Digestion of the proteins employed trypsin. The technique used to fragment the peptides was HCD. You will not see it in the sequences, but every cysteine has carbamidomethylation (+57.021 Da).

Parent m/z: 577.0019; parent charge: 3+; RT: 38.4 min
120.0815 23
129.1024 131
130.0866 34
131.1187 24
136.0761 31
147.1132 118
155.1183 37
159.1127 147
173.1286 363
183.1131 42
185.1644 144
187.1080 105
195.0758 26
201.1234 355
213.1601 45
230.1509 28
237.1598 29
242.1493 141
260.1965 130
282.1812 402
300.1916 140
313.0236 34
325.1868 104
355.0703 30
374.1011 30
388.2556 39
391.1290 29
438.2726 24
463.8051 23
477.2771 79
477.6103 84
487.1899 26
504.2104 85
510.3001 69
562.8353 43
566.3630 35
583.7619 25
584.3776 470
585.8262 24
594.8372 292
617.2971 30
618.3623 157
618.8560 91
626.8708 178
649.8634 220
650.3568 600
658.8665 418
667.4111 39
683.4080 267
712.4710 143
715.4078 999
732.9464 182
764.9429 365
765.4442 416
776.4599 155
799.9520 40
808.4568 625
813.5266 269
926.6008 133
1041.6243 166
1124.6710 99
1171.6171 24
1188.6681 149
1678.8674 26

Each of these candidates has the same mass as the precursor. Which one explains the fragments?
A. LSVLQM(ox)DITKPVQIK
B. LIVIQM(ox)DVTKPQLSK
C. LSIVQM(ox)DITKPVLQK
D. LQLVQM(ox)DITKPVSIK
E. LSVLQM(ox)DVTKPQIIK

Answer: A (LSVLQM(ox)DITKPVQIK).

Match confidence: very high, 99%
Interpreted peaks: 129.1024 (y1-H2O) | 130.0866 (y1-NH3) | 147.1132 (y1) | 159.1127 (internal SV-CO) | 173.1286 (a2) | 183.1131 (b2-H2O) | 185.1644 (internal VL-CO) | 187.1080 (internal SV) | 201.1234 (b2) | 213.1601 (internal VL) | 230.1509 (internal TK) | 242.1493 (internal LQ) | 260.1965 (y2) | 282.1812 (b3-H2O) | 300.1916 (b3) | 325.1868 (internal PVQ) | 388.2556 (y3) | 391.1290 (internal QM(ox)D) | 438.2726 (internal PVQI) | 463.8051 (y8^2+) | 477.2771 (y12^3+) | 477.6103 (y12^3+ iso1) | 504.2104 (internal LQM(ox)D) | 510.3001 (y13^3+) | 562.8353 (y10-CH4SO^2+) | 584.3776 (y5) | 585.8262 (y10-H2O^2+) | 594.8372 (y10^2+) | 626.8708 (y11-CH4SO^2+) | 649.8634 (y11-H2O^2+) | 650.3568 (y11-NH3^2+) | 658.8665 (y11^2+) | 683.4080 (y12-CH4SO^2+) | 712.4710 (y6) | 715.4078 (y12^2+) | 732.9464 (y13-CH4SO^2+) | 764.9429 (y13^2+) | 765.4442 (y13^2+ iso1) | 776.4599 (y14-CH4SO^2+) | 799.9520 (y14-NH3^2+) | 808.4568 (y14^2+) | 813.5266 (y7) | 926.6008 (y8) | 1041.6243 (y9) | 1124.6710 (y10-CH4SO) | 1188.6681 (y10)